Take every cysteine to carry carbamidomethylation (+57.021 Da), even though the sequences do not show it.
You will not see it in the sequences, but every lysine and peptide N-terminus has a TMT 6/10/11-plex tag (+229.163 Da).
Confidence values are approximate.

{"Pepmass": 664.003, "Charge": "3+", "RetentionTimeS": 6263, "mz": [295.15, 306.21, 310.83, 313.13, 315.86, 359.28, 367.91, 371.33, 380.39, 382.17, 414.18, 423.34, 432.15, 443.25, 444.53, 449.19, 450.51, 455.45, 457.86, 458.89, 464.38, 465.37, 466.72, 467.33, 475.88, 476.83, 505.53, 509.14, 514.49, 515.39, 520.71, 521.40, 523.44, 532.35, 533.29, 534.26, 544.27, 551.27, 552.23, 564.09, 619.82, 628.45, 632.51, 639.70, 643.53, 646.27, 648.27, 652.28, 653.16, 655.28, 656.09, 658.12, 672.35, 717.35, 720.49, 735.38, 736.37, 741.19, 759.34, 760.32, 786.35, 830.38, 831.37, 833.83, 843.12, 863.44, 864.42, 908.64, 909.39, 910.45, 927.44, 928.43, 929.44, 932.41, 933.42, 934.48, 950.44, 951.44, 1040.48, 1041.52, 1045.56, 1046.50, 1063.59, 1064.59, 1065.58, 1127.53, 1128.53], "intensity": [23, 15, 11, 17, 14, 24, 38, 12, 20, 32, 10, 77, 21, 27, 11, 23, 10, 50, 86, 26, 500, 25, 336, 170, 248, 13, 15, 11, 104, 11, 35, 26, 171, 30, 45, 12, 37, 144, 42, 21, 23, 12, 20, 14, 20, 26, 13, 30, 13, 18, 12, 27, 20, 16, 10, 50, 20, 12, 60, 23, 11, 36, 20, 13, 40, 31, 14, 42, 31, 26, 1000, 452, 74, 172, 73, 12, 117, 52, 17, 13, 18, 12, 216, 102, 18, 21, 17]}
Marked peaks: 443.25 = y3 +HMR, 544.27 = y4 +T, 759.34 = y6 +SQ, 830.38 = y7 +A, 927.44 = y8 +P, 464.38 = y8++, 520.71 = y9++ +L, 1127.53 = y10 +S, 551.27 = b3 +SFS, 735.38 = b5 +PS, 863.44 = b6 +Q, 950.44 = b7 +S, 475.88 = b7++, 1063.59 = b8 +L, 532.35 = b8++, 843.12 = b14++, 908.64 = b15++ +M, 533.29 = b3-H2O, 932.41 = b7-H2O, 523.44 = b8-H2O++ or a3, 534.26 = b3-H2O isotope, 552.23 = b3 isotope, 736.37 = b5 isotope, 760.32 = y6 isotope, 831.37 = y7 isotope, 864.42 = b6 isotope, 928.43 = y8 isotope, 951.44 = b7 isotope, 1064.59 = b8 isotope, 1128.53 = y10 isotope
Rank 1: SFSPSQSLPASQTHMR
Chance of being right: 0.99
PTMs: only the fixed ones
Elemental formula: C82[13C]4H137N24[15N]O27S
Calculated monoisotopic mass: 1988.9941 Da
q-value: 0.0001
Measured neutral mass: 1988.987 Da
Residues whose order the peaks leave open: S1-S3, P4-S5, S11-Q12

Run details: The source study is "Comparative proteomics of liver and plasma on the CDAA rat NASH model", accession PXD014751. The sample was prepared from Rattus norvegicus. Proteolysis: trypsin. Fragmentation by CID; spectra measured on Orbitrap Fusion Lumos. Fragment m/z values are accurate only to about 0.5.